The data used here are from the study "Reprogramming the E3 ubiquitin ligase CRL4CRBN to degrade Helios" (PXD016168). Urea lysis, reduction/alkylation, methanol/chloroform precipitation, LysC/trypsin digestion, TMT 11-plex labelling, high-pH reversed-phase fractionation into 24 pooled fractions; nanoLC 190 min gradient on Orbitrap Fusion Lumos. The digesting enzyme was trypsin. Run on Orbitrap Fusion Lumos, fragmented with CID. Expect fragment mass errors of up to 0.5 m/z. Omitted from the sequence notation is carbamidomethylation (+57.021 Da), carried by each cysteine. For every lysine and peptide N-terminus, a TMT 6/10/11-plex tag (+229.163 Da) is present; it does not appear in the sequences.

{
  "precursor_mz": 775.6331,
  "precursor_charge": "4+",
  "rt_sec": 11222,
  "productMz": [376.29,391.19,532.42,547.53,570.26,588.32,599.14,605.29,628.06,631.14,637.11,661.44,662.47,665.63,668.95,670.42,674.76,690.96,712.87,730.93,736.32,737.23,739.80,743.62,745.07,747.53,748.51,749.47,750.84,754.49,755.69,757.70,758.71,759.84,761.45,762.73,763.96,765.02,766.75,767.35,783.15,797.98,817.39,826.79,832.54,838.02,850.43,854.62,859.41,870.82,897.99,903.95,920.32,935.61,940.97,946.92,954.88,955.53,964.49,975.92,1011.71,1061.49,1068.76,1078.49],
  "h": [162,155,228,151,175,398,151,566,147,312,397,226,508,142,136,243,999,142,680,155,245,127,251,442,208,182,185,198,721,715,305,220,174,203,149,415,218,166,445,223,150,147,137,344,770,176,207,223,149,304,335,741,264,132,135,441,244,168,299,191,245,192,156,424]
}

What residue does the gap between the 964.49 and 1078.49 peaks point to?
Subtraction gives 114.00, which matches the residue mass of asparagine (N) (114.04).

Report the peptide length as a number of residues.
The peptide is 24 residues long.

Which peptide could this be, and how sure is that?
WGDWRPHLAM[+15.9949]VLSNLNNNMDVESR
Match confidence: 99%

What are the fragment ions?
391.19 → y_3
570.26 → b_3-H2O or b_12 3+
588.32 → b_3
605.29 → y_5
637.11 → b_14 3+
674.76 → b_15 3+ or b_9 2+
712.87 → b_16 3+
736.32 → y_6
737.23 → y_6 isotope
748.51 → b_10 2+
750.84 → b_17 3+
797.98 → b_11 2+
850.43 → y_7
854.62 → b_12 2+
897.99 → b_13 2+
903.95 → b_21 3+
946.92 → b_22 3+
964.49 → y_8
1011.71 → b_15 2+
1061.49 → y_9-NH3
1068.76 → b_16 2+
1078.49 → y_9

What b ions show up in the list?
b3, b10, b11, b12, b13, b14, b15, b16, b17, b21 and b22.

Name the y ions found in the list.
y3, y5, y6, y7, y8 and y9.